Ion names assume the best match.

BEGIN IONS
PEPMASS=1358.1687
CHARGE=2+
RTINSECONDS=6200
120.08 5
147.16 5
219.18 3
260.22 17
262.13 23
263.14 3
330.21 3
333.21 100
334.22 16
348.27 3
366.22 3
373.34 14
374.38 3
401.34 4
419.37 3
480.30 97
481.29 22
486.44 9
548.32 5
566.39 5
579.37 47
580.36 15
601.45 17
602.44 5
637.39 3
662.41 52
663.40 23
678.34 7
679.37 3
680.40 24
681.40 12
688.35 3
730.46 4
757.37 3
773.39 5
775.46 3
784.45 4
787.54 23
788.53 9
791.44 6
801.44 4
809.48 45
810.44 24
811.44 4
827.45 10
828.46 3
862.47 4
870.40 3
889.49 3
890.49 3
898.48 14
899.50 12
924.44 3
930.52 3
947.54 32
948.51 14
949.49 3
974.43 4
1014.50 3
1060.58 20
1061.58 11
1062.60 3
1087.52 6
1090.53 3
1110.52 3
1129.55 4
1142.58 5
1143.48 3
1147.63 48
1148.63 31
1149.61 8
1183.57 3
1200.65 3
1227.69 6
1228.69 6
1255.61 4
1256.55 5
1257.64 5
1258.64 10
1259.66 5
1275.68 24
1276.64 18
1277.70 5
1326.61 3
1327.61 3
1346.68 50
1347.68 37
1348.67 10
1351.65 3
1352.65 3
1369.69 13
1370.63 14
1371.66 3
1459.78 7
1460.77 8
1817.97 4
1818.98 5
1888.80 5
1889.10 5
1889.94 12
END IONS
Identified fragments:
120.08  imm F
147.16  y1
260.22  y2
262.13  b2
333.21  b3
373.34  y3
374.38  y3 isotope
480.30  b4
481.29  b4 isotope
486.44  y4
579.37  b5
580.36  b5 isotope
601.45  y5
602.44  y5 isotope
662.41  b6-H2O
663.40  b6-H2O isotope
680.40  b6
681.40  b6 isotope
730.46  y6
787.54  y7
788.53  y7 isotope
809.48  b7-H2O
810.44  b7-H2O isotope
827.45  b7
828.46  b7 isotope
898.48  b8
930.52  y8-NH3
947.54  y8
948.51  y8 isotope
1060.58  y9
1061.58  y9 isotope
1110.52  b10-H2O
1129.55  y10-H2O
1147.63  y10
1148.63  y10 isotope
1227.69  y22 2+
1256.55  b11
1258.64  y11-NH3
1259.66  y11-NH3 isotope
1275.68  y11
1276.64  y11 isotope
1346.68  y12
1347.68  y12 isotope
1351.65  b12-H2O
1352.65  b12-NH3
1369.69  b12
1370.63  b12 isotope
1459.78  y13
1460.77  y13 isotope
1817.97  y16
1889.10  y17
Match: (+43.01)-AFAFVTFADDQIAQSLC(+57.02)GEDLIIK (confidence 90%)
Modified residues: carbamylation on the N-terminus and carbamidomethylation on C17
Formula: C122H187N29O39S
Theoretical neutral mass: 2714.3262 Da
Precursor error: -1.2 ppm
Explained intensity: 81%
Taxon: Homo sapiens
Stretches of unproven order: A1-F2, D9-Q11

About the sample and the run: The analysed material came from Homo sapiens. Peptides were generated by digestion with trypsin. Spectra from Orbitrap Fusion Lumos, fragmentation method HCD. Fragments were measured at unit resolution, so match them within 0.5 m/z.